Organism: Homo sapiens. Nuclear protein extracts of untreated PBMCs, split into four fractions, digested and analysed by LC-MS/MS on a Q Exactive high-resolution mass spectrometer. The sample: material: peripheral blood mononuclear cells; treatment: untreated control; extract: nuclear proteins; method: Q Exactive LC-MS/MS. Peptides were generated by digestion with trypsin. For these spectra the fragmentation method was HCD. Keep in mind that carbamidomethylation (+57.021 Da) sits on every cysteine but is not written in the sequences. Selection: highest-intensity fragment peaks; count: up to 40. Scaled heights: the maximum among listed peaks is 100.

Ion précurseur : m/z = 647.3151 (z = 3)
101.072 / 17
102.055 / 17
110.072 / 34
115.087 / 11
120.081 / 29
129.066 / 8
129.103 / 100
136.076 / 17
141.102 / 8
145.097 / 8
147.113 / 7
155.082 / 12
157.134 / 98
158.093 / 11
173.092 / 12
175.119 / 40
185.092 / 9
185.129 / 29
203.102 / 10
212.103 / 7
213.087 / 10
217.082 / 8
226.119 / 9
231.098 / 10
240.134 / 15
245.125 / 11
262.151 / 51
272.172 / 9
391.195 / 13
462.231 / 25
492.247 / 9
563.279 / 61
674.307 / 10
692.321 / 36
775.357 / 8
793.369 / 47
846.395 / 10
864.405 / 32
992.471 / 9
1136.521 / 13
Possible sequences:
* ALSEKFQGSGAATETAESR | near certain, 99%
Monoisotopic mass: 1938.9283 Da | Intensity explained: 74% | Backbone bonds with an ion: 11 of 18 | Organism: Homo sapiens
Fragment matches:
- y1, 175.119
- y2, 262.151
- y3, 391.195
- y4, 462.231
- y5, 563.279
- y6, 692.321
- y7, 793.369
- y8, 864.405
- y10, 992.471
- y12, 1136.521
- b2, 185.129
- y1-NH3, 158.093
- y2-NH3, 245.125
- y6-H2O, 674.307
- y7-H2O, 775.357
- y8-H2O, 846.395
- a2, 157.134
- internal-GA, 129.066
- internal-AT-CO, 145.097
- internal-AT-H2O, 155.082
- internal-AT, 173.092
- internal-TE-CO, 203.102
- internal-TE-H2O, 213.087
- internal-SE, 217.082
- internal-TE, 231.098
- internal-SEKF, 492.247
- imm Q, 101.072
- imm E, 102.055
- imm F, 120.081